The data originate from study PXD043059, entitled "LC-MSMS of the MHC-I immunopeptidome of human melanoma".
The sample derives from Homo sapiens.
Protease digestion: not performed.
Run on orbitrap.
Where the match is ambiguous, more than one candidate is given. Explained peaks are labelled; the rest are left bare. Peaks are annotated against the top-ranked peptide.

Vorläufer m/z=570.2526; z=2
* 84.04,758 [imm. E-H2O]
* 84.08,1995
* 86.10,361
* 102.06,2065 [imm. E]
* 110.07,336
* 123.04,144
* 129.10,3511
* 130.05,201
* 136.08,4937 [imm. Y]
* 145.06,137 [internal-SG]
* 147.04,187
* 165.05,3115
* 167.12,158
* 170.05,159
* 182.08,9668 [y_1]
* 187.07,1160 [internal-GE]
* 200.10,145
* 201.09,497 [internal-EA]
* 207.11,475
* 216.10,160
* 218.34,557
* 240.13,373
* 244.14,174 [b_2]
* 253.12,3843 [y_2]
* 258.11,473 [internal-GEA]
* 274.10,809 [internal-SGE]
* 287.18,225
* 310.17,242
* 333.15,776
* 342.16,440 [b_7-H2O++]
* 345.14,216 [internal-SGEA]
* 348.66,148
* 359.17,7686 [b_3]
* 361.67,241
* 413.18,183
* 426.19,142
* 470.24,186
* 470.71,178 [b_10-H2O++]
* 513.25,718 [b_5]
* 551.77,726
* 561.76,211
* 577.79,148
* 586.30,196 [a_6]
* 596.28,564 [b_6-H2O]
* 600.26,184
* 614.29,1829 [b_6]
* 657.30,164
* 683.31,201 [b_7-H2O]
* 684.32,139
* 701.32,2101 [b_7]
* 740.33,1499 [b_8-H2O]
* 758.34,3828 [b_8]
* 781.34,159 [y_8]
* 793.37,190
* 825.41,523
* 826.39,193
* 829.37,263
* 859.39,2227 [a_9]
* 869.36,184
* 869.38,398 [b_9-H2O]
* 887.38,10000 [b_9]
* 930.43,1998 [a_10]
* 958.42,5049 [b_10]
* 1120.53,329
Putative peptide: RSDPGTSGEAY - 99%
Elemental formula: C46H70N14O20
Backbone bonds with an ion: 8 of 10
Protein match: Presenilin-associated rhomboid-like protein, mitochondrial (PARL, Q9H300)
Protein's organism: Homo sapiens